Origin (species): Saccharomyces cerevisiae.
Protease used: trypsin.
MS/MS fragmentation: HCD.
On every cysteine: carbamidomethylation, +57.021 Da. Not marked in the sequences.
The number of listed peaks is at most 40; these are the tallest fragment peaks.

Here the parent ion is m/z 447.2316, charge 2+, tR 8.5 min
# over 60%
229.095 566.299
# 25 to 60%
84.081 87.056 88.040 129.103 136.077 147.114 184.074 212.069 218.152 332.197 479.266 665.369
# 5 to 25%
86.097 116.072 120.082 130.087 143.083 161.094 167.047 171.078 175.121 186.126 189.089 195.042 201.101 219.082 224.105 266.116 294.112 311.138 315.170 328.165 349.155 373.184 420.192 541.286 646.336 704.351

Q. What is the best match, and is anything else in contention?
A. NNVSFNAK (confidence 99%)

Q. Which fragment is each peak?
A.
imm(K-NH3) 84.081
a1 87.056
imm(F) 120.082
y1-H2O 129.103
y1-NH3 130.087
y1 147.114
a2 201.101
b2-NH3 212.069
y2 218.152
b2 229.095
b3-NH3 311.138
y3-NH3 315.170
b3 328.165
y3 332.197
int. SFN 349.155
int. SFNA 420.192
y4 479.266
y5 566.299
y6 665.369

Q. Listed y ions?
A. y1, y2, y3, y4, y5 and y6.